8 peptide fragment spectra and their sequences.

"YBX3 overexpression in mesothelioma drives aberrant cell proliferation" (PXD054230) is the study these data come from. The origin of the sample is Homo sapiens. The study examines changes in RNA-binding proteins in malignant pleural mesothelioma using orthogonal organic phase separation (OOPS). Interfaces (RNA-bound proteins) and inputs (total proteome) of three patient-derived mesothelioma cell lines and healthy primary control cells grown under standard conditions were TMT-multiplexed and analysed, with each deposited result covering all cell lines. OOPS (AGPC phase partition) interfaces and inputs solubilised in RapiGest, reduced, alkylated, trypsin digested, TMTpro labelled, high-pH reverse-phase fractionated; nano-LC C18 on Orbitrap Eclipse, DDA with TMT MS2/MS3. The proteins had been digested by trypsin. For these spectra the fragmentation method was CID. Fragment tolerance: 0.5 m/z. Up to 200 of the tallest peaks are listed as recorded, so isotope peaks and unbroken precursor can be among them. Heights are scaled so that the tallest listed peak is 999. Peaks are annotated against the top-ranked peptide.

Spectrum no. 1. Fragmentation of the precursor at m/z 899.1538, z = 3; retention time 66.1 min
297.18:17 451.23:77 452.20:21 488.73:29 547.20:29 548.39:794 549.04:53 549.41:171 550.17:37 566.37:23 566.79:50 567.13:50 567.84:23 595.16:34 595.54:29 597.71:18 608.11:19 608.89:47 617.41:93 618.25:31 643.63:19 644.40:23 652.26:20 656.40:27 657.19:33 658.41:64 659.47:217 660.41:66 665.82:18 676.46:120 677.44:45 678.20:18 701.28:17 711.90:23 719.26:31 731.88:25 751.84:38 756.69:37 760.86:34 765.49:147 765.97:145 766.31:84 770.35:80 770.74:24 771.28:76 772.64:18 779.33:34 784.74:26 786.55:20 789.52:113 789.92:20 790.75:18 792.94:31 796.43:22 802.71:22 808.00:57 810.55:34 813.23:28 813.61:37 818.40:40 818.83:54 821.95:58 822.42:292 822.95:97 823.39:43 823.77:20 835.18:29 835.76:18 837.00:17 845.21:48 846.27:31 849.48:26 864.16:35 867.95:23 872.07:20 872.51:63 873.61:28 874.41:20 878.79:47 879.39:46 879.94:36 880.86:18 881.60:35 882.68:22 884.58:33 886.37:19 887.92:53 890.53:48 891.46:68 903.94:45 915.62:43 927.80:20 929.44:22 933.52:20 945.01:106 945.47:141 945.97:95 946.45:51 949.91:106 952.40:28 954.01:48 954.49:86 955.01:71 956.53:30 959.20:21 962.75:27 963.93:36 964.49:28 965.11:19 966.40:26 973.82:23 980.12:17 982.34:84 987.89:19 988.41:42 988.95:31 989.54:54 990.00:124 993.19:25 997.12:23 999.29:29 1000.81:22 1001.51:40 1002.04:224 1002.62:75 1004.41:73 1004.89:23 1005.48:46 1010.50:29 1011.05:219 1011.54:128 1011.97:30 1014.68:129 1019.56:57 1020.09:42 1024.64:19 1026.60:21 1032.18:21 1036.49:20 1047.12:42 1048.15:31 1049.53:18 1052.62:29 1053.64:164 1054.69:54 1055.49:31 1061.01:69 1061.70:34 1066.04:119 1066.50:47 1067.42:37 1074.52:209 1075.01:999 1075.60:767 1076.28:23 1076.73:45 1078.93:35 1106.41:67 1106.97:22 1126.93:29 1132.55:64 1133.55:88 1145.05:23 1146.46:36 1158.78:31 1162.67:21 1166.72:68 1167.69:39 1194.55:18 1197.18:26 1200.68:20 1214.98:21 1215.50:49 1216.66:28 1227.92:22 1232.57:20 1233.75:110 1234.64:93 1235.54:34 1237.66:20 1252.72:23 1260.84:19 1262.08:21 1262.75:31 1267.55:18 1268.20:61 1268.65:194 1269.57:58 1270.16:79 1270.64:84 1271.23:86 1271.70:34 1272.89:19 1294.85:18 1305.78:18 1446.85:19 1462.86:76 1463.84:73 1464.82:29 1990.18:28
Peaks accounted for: 548.39 is y2, 676.46 is y3, 789.52 is y4, 890.53 is y5, 1053.64 is y6, 1166.72 is y7, 1462.86 is y10, 656.40 is b3, 770.35 is b4, 1004.41 is b6, 1132.55 is b7, 1233.75 is b8, 617.41 is b8^2, 765.49 is b11^2, 821.95 is b12^2, 1010.50 is b15^2, 1075.01 is b16^2, 658.41 is y3-H2O, 659.47 is y3-NH3, 1011.54 is y15-H2O^2, 849.48 is b5-H2O, 945.01 is b14-H2O^2, 660.41 is y3-NH3 13C, 677.44 is y3 13C, 1054.69 is y6 13C, 1167.69 is y7 13C, 1234.64 is b8 13C, 1463.84 is y10 13C
Proposed sequence: [TMTpro]-YGMNPHQTPAQLYTLQPK[TMTpro] [almost certain, 99%]
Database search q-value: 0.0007 | Order not shown by the fragments: Y1-M3, P5-H6, P9-Q11, P17-K18

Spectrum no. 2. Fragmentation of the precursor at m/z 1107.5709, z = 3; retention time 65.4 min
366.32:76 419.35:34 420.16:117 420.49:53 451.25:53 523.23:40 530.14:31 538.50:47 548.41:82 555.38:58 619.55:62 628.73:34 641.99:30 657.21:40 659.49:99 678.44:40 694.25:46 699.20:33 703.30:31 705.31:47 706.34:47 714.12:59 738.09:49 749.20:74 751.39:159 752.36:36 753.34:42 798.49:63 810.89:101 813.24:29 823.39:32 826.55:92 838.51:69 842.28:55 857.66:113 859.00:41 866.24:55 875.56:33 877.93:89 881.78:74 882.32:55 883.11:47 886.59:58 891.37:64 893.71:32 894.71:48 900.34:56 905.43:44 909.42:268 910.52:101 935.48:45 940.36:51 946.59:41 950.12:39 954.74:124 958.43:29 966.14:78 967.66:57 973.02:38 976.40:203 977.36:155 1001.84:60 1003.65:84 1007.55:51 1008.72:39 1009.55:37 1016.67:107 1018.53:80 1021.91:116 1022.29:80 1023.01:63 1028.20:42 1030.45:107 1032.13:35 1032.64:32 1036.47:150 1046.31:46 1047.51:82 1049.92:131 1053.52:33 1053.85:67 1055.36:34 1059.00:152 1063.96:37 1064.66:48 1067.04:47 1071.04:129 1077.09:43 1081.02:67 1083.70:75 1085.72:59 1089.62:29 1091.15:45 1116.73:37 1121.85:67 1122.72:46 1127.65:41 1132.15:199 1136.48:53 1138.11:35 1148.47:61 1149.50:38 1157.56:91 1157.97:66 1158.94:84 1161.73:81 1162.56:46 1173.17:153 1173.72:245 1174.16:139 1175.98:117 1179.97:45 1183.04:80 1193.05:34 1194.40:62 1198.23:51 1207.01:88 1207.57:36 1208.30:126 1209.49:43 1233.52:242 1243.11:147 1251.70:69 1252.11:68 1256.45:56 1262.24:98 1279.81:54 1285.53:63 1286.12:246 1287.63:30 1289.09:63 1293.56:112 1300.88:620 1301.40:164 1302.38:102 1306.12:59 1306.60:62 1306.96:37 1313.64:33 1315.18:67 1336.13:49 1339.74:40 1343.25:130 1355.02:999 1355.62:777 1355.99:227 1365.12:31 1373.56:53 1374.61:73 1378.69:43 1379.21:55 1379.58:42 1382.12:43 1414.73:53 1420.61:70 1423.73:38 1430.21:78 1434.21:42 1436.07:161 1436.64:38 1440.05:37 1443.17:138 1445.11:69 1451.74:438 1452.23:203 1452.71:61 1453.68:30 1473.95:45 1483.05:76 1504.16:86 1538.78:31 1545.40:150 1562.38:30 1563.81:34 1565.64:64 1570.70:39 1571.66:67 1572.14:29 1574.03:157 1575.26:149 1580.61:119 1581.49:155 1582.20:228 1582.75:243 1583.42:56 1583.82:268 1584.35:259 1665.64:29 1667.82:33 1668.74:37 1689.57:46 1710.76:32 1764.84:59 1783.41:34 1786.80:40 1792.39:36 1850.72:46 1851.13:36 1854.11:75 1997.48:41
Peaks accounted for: 451.25 is y1, 694.25 is y3, 751.39 is y4, 838.51 is y5, 909.42 is y6, 1173.17 is y17^2, 1451.74 is y23^2, 420.16 is b1, 976.40 is b7, 1047.51 is b8, 1194.40 is b9, 1581.49 is b13, 1036.47 is b15^2, 1157.56 is b17^2, 1207.01 is b18^2, 1286.12 is b20^2, 1436.07 is b23^2, 810.89 is b14-H2O^2, 752.36 is y4 13C, 910.52 is y6 13C, 977.36 is b7 13C
Proposed sequence: [TMTpro]-DGPGETDAFGNSEGK[TMTpro]ELVASGENK[TMTpro] [almost certain, 99%]
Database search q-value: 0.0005 | Order not shown by the fragments: G2-D7, G10-E13, G14-K15, E16-L17, E22-N23

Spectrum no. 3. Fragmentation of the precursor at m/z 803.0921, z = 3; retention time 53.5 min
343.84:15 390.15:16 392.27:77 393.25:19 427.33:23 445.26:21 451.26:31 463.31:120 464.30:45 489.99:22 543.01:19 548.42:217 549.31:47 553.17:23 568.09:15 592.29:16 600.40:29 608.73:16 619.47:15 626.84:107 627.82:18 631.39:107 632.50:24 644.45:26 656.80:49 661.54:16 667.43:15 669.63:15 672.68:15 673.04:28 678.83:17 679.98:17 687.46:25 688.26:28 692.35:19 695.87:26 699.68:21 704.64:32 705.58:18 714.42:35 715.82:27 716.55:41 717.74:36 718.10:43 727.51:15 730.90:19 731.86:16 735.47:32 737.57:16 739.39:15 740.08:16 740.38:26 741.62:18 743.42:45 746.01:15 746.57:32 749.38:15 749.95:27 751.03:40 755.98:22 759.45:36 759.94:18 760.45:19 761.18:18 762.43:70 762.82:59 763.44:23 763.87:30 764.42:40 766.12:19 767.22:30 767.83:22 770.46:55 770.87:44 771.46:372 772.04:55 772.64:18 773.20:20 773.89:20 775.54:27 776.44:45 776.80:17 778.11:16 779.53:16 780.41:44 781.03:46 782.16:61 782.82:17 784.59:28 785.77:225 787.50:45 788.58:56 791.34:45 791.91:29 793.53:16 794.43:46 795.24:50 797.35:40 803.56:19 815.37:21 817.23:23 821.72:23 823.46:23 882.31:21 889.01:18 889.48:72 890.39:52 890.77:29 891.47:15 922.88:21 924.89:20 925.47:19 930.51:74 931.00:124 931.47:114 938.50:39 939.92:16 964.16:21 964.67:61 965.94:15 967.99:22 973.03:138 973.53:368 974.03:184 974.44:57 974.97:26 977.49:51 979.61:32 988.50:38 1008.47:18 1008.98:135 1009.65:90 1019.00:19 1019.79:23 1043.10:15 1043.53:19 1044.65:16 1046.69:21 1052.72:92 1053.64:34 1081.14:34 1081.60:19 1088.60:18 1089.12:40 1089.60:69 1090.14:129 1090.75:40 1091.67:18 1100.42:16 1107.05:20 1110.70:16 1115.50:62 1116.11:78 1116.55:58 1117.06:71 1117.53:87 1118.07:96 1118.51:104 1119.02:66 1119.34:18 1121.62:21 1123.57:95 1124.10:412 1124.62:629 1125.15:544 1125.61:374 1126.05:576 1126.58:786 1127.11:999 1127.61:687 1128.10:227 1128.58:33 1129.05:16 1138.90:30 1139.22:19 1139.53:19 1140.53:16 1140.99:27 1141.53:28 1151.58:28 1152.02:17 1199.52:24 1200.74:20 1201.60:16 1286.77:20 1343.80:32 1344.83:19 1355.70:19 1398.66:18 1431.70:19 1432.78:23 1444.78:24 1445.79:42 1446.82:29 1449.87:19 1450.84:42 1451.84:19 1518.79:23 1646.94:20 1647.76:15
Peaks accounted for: 451.26 is y1, 548.42 is y2, 704.64 is y3, 775.54 is y4, 938.50 is y5, 1052.72 is y6, 1343.80 is y9, 973.03 is y15^2, 1008.98 is y16^2, 392.27 is b1, 463.31 is b2, 631.39 is b4, 762.43 is b5, 977.49 is b7, 1121.62 is b9, 393.25 is b1 13C, 464.30 is b2 13C, 549.31 is y2 13C, 632.50 is b4 13C, 705.58 is y3 13C, 1053.64 is y6 13C, 1344.83 is y9 13C
Proposed sequence: [TMTpro]-SAPAMQSSGSFNYARPK[TMTpro] [highly likely, 90%]
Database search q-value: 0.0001 | Order not shown by the fragments: P3-A4, Q6-S7, S10-F11

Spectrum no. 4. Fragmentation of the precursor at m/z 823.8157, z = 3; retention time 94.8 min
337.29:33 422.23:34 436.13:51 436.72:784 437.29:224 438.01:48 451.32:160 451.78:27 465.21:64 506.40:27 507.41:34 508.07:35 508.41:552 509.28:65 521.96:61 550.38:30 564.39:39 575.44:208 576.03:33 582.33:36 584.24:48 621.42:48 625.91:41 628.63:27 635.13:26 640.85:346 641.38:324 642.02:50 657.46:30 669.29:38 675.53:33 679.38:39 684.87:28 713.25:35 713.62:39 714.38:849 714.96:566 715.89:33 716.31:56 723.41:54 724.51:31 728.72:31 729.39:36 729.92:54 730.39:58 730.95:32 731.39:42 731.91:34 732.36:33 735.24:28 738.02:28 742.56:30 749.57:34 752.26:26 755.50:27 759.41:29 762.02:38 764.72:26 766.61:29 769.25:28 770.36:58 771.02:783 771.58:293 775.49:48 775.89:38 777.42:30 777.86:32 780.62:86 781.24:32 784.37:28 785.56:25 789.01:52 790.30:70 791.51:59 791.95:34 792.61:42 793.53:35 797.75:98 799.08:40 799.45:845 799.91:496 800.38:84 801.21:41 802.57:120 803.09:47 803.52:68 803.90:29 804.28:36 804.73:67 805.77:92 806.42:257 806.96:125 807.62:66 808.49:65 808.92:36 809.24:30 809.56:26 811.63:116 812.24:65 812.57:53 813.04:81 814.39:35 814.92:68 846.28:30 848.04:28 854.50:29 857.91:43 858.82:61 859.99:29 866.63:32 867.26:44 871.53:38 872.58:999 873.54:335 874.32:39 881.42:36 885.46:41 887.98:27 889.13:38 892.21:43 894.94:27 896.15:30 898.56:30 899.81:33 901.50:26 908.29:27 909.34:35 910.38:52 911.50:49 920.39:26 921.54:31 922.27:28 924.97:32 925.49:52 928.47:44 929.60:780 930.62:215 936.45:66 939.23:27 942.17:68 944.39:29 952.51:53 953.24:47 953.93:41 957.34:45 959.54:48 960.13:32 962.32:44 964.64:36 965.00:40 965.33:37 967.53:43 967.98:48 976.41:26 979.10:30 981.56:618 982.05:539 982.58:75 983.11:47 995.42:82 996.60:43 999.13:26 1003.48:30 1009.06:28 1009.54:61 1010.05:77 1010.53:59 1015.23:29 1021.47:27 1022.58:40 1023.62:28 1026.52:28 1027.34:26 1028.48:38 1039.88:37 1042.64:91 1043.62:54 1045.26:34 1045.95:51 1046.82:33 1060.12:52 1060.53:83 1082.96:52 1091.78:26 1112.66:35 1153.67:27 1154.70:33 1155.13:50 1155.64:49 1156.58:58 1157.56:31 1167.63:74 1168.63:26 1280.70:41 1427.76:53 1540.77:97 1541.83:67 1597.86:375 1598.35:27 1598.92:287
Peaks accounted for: 451.32 is y1, 508.41 is y2, 621.42 is y3, 775.49 is y5, 872.58 is y6, 436.72 is y6^2, 929.60 is y7, 1042.64 is y8, 1167.63 is b9, 1280.70 is b10, 640.85 is b10^2, 1427.76 is b11, 714.38 is b11^2, 1540.77 is b12, 771.02 is b12^2, 1597.86 is b13, 799.45 is b13^2, 981.56 is b17^2, 575.44 is b9-H2O^2, 509.28 is y2 13C, 930.62 is y7 13C, 1043.62 is y8 13C, 1168.63 is b9 13C, 1541.83 is b12 13C
Proposed sequence: [TMTpro]-PPPQGDVTALFLGPPGLGK[TMTpro] [almost certain, 99%]
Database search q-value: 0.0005 | Order not shown by the fragments: P1-A9, P15-G16

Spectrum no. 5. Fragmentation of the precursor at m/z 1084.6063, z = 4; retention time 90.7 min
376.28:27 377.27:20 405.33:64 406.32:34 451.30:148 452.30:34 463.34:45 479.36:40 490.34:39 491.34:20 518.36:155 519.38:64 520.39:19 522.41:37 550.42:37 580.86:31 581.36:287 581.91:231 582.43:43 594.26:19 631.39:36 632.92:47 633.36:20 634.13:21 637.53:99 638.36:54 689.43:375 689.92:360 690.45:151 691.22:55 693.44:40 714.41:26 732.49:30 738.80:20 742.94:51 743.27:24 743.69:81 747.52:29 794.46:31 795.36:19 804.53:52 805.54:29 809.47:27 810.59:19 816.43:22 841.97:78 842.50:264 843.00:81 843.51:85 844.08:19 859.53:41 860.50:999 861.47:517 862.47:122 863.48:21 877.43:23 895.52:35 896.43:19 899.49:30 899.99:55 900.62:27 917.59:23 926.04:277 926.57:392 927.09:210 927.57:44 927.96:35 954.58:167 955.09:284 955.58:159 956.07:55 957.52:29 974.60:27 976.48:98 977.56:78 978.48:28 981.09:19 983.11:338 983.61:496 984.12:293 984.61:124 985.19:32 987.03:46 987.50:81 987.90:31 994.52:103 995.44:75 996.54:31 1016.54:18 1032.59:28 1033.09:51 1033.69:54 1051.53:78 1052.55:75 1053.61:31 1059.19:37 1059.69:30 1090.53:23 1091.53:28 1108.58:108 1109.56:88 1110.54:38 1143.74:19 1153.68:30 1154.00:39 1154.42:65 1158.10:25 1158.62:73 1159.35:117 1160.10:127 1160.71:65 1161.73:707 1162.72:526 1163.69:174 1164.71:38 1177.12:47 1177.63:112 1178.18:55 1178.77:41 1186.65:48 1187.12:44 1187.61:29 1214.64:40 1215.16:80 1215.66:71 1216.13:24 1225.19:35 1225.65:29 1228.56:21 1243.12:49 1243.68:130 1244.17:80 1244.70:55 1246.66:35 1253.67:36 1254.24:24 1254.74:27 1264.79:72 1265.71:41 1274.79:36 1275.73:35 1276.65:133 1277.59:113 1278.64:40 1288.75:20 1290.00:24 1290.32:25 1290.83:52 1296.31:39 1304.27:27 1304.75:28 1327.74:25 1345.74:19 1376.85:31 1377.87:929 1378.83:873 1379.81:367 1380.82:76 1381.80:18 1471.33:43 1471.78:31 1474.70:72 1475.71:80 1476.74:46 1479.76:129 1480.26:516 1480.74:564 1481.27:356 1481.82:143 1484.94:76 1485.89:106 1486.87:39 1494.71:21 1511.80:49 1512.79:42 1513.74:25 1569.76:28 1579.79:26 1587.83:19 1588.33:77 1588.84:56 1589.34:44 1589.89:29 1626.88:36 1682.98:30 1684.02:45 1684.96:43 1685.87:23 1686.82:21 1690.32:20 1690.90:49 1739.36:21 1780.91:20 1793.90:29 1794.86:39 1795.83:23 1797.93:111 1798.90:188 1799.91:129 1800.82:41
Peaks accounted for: 451.30 is y1, 550.42 is y2, 637.53 is y3, 809.47 is y5, 1161.73 is y9, 581.36 is y9^2, 1274.79 is y10, 1484.94 is y12, 1682.98 is y14, 926.04 is y16^2, 954.58 is y17^2, 983.11 is y18^2, 1480.26 is y29^2, 376.28 is b1, 463.34 is b2, 631.39 is b4, 732.49 is b5, 860.50 is b6, 957.52 is b7, 1264.79 is b10, 1377.87 is b11, 689.43 is b11^2, 842.50 is b6-H2O or y14^2, 452.30 is y1 13C, 638.36 is y3 13C, 861.47 is b6 13C, 1162.72 is y9 13C, 1265.71 is b10 13C, 1275.73 is y10 13C, 1378.83 is b11 13C
Proposed sequence: [TMTpro]-ASPATQPPPLLPPSATGPDATVGGPAPTPLLPPSATASVK[TMTpro] [highly likely, 90%]
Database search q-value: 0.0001 | Order not shown by the fragments: P3-A4, P8-L10, P12-V22, P25-A26, P27-T28, P29-L30, P32-A35, T36-A37

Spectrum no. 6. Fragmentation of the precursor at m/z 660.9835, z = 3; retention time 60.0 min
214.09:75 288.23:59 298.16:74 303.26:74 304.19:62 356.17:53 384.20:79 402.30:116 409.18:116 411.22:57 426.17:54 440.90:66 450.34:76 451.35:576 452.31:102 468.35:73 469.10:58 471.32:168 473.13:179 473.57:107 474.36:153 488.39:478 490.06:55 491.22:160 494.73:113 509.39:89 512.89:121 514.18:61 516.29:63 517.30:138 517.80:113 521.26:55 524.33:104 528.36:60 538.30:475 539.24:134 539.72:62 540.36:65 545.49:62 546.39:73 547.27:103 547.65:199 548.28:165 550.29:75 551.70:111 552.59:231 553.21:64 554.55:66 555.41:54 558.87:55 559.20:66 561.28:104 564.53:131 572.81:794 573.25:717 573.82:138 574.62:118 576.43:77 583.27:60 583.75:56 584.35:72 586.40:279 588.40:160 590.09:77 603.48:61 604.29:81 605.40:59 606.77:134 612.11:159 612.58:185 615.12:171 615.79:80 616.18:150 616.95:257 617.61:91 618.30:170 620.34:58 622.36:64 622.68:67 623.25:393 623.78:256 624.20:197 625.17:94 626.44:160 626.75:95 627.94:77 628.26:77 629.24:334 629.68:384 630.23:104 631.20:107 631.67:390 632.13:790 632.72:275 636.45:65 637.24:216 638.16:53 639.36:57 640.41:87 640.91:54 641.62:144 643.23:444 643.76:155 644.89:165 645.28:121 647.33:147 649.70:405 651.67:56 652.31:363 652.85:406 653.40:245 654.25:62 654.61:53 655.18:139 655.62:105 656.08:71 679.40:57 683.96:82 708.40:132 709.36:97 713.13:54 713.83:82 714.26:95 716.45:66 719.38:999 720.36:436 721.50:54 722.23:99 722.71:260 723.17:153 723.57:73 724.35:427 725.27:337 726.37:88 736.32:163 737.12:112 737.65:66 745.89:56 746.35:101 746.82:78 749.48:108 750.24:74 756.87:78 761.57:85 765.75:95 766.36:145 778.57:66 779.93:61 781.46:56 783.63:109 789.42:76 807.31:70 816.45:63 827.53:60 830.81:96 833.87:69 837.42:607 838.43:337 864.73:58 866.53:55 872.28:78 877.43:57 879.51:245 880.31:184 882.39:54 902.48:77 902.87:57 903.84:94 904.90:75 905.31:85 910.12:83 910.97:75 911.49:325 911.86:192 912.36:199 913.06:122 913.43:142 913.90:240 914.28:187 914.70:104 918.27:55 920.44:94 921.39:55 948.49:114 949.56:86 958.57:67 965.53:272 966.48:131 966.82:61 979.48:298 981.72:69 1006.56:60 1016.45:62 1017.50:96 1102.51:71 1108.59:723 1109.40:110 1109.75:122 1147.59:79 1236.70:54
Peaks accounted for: 451.35 is y3, 538.30 is y4, 724.35 is y6, 837.42 is y7, 965.53 is y8, 1102.51 is y9, 551.70 is y9^2, 632.13 is y10^2, 745.89 is y12^2, 491.22 is b2, 604.29 is b3, 719.38 is b4, 879.51 is b5, 1016.45 is b6, 572.81 is b7^2, 629.68 is b8^2, 521.26 is y4-NH3, 586.40 is b3-H2O, 576.43 is a3, 452.31 is y3 13C, 539.24 is y4 13C, 720.36 is b4 13C, 838.43 is y7 13C, 966.48 is y8 13C
Proposed sequence: [TMTpro]-GELDC[Carbamidomethyl]HQLADSFRE [almost certain, 99%]
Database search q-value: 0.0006 | Order not shown by the fragments: G1-E2, A9-D10, F12-E14

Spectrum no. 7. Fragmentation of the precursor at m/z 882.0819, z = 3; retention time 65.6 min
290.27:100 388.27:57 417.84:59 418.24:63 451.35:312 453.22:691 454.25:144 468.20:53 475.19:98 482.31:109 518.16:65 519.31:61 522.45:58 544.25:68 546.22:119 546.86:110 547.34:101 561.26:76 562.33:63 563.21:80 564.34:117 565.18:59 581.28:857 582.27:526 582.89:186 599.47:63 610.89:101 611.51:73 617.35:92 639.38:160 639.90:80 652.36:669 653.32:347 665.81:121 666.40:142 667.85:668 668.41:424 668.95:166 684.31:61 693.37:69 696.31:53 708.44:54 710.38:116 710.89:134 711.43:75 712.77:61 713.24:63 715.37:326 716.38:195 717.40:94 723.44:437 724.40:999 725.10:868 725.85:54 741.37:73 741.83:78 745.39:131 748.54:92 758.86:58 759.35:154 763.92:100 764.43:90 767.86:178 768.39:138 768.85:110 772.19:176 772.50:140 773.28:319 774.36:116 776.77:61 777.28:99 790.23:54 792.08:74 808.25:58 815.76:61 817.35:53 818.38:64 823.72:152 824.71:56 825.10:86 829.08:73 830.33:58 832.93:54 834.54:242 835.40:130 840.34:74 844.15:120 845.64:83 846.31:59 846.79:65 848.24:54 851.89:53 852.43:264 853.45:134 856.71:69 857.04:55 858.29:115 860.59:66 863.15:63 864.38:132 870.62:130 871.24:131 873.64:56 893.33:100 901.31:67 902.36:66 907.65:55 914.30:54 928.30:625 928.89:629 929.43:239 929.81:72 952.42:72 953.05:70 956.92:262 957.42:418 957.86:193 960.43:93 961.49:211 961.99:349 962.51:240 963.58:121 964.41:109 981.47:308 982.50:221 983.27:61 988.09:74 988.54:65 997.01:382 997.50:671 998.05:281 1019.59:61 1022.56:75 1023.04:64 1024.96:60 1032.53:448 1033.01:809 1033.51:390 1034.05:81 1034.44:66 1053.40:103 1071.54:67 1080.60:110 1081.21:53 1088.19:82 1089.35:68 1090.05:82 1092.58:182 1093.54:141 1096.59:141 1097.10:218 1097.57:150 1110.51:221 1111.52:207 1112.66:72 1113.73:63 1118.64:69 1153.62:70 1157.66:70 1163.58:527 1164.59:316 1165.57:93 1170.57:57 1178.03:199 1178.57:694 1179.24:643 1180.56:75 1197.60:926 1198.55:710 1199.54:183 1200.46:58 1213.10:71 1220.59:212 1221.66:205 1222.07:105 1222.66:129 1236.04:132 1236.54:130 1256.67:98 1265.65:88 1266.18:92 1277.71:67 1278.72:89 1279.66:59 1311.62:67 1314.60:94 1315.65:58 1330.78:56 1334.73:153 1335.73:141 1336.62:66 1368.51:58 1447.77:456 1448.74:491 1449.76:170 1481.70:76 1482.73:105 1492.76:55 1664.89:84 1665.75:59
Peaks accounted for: 290.27 is y2, 453.22 is y3, 581.28 is y4, 652.36 is y5, 723.44 is y6, 852.43 is y7, 981.47 is y8, 1110.51 is y9, 1197.60 is y10, 599.47 is y10^2, 684.31 is y12^2, 1481.70 is y14, 741.37 is y14^2, 834.54 is b4, 482.31 is b5^2, 1092.58 is b6, 1163.58 is b7, 1220.59 is b8, 610.89 is b8^2, 1277.71 is b9, 639.38 is b9^2, 1334.73 is b10, 667.85 is b10^2, 1447.77 is b11, 724.40 is b11^2, 961.49 is b15^2, 997.01 is b16^2, 1032.53 is b17^2, 1096.59 is b18^2, 715.37 is b11-H2O^2, 767.86 is b12^2 or y15-H2O^2, 1236.04 is y20^2 or b20^2, 454.25 is y3 13C, 653.32 is y5 13C, 853.45 is y7 13C, 982.50 is y8 13C, 1093.54 is b6 13C, 1164.59 is b7 13C, 1198.55 is y10 13C, 1221.66 is b8 13C, 1335.73 is b10 13C, 1448.74 is b11 13C
Proposed sequence: [Acetyl]-MVEK[TMTpro]EEAGGGISEEEAAQYDR [almost certain, 99%]
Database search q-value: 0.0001 | Order not shown by the fragments: M1-K4, D20-R21

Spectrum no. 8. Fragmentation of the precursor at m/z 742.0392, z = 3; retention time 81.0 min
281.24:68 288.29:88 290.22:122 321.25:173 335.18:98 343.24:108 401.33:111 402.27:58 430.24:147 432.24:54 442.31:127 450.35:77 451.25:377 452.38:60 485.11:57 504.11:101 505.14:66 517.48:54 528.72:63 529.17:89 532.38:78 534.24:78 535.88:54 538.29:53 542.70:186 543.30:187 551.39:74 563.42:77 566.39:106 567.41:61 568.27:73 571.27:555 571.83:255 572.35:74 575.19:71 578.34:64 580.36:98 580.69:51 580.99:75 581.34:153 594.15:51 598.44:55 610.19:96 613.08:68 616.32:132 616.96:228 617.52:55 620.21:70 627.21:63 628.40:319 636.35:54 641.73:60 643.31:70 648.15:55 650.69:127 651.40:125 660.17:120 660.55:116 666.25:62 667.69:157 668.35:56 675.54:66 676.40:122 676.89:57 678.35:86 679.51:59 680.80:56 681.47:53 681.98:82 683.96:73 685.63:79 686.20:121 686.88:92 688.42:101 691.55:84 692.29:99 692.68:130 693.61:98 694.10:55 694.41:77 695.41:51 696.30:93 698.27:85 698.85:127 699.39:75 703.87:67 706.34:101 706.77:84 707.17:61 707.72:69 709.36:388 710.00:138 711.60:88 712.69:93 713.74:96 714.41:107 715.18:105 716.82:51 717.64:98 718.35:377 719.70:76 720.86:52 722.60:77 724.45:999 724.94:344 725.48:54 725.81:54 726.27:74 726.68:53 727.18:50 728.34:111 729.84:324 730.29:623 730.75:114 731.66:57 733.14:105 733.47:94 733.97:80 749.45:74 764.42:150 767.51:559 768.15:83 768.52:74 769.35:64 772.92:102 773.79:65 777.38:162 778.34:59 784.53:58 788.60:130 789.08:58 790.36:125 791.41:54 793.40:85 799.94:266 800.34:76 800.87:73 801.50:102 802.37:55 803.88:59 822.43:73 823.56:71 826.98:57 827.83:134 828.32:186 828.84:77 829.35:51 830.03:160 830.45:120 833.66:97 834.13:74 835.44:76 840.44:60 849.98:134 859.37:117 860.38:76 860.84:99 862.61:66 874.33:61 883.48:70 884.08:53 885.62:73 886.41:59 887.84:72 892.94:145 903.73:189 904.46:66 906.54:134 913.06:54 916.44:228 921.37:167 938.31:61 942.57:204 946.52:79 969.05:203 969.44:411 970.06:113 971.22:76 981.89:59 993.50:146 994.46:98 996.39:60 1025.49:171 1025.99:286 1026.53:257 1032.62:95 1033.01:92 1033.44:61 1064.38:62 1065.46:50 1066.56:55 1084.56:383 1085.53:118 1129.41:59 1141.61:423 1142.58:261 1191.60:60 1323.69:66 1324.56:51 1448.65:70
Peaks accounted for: 288.29 is y2, 401.33 is y3, 777.38 is y6, 906.54 is y7, 993.50 is y8, 675.54 is b3, 859.37 is b5, 916.44 is b6, 616.32 is b9^2, 660.17 is b10^2, 724.45 is b11^2, 969.44 is b15^2, 1025.49 is b16^2, 728.34 is b4-H2O, 778.34 is y6 13C, 860.38 is b5 13C, 994.46 is y8 13C
Proposed sequence: [TMTpro]-LQEALGDEASEC[Carbamidomethyl]SELLR [highly likely, 90%]
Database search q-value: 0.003 | Order not shown by the fragments: L1-E3, A4-L5, D7-A9, C12-E14